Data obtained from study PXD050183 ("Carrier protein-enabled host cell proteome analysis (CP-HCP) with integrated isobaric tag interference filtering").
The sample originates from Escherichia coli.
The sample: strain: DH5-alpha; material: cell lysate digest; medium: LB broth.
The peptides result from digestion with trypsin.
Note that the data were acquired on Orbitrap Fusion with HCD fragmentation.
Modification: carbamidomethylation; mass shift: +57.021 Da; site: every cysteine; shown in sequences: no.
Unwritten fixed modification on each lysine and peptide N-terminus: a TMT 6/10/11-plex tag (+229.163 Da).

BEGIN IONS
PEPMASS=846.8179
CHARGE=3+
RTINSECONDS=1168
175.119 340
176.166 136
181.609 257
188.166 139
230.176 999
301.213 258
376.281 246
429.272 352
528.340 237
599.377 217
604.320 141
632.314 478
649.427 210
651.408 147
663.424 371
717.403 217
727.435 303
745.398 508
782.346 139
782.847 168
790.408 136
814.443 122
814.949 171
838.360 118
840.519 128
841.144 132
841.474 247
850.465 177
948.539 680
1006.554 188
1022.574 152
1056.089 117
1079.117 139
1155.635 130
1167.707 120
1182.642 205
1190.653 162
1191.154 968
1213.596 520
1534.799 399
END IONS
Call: AQVAQIAGKPSSEVSMIHAR, 90%
PTMs: only the fixed ones; Mass error: +6.5 ppm; Intensity explained: 33%; Bonds covered: 9 of 19; Observed mass: 2537.432 Da
Peak identities:
y1+	175.119
b1+	301.213
b2+	429.272
b3+	528.340
b4+	599.377
b9++	663.424
b5+	727.435
y13++	814.443
y13++ iso1	814.949
b6+	840.519
prec-NH3+++	841.144
prec-NH3+++ iso1	841.474
b19++	1182.642
y11+	1213.596